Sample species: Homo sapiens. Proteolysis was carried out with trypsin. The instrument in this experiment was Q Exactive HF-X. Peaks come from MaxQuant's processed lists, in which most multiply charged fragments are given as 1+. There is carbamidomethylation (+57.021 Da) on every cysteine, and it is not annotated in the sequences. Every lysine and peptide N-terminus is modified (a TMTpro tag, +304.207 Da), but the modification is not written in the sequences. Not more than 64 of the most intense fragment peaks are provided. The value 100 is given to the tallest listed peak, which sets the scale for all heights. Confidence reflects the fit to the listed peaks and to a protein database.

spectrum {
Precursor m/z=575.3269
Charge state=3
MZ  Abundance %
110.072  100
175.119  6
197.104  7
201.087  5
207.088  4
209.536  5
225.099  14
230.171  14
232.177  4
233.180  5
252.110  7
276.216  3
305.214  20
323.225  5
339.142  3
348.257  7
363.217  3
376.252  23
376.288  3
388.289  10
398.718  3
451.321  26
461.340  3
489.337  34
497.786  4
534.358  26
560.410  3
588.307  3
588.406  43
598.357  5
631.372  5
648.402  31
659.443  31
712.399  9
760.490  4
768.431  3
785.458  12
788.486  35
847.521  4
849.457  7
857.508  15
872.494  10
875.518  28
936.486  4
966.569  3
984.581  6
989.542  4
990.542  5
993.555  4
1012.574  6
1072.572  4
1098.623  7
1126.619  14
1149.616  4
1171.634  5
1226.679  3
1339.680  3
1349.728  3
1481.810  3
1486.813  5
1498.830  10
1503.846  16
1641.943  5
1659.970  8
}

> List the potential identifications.
ALVAESHNM[Oxidation]K, 0.99

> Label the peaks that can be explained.
imm(H) at 110.072 | int SH-CO at 197.104 | int AE at 201.087 | int SH-H2O at 207.088 | int SH at 225.099 | int HN at 252.110 | tag ion at 305.214 | int SHN at 339.142 | a(1) at 348.257 | b(1) at 376.252 | y(1) at 451.321 | a(2) at 461.340 | b(2) at 489.337 | b(7)-H2O^2 at 497.786 | y(2)-CH4SO at 534.358 | a(3) at 560.410 | b(3) at 588.406 | y(2) at 598.357 | y(3)-CH4SO at 648.402 | b(4) at 659.443 | y(3) at 712.399 | a(5) at 760.490 | y(4)-CH4SO at 785.458 | b(5) at 788.486 | a(6) at 847.521 | y(4) at 849.457 | b(6)-H2O at 857.508 | y(5)-CH4SO at 872.494 | b(6) at 875.518 | y(5) at 936.486 | a(7) at 984.581 | b(7) at 1012.574 | y(7)-CH4SO at 1072.572 | a(8) at 1098.623 | b(8) at 1126.619 | y(8)-CH4SO at 1171.634

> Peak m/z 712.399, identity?
The ion at m/z 712.399 is y(3), corresponding to the last 3 residues (NMK), charge 1+.

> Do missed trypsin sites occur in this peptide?
No site was missed.

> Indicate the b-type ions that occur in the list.
b1, b2, b3, b4, b5, b6, b7 and b8.